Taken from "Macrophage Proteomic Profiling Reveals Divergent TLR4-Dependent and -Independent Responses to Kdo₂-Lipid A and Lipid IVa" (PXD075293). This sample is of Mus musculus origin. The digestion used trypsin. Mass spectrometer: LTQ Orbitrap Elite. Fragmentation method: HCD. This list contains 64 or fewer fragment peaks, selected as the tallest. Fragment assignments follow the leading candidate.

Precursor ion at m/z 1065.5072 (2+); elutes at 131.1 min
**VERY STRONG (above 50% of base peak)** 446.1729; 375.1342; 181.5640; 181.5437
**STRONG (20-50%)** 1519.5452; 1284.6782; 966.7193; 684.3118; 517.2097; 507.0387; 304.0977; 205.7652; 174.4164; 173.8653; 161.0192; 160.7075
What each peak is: b(3)+ (375.1342) | b(4)+ (446.1729) | b(5)+ (517.2097) | b(2)+ (304.0977) | y(11)+ (1284.6782)
Best hit: (+42.01)-M(+15.99)NAAAEAEFNILLATDSYK, probability 90%
PTMs: acetylation on the N-terminus and oxidation on M1
Formula: C93H144N22O33S
Calculated monoisotopic mass: 2128.9987 Da
Matched intensity: 41%
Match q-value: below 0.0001
Protein's organism: Mus musculus
Observed mass: 2129.000 Da
Residues whose order the peaks leave open: M1-N2, E6-E8, F9-K19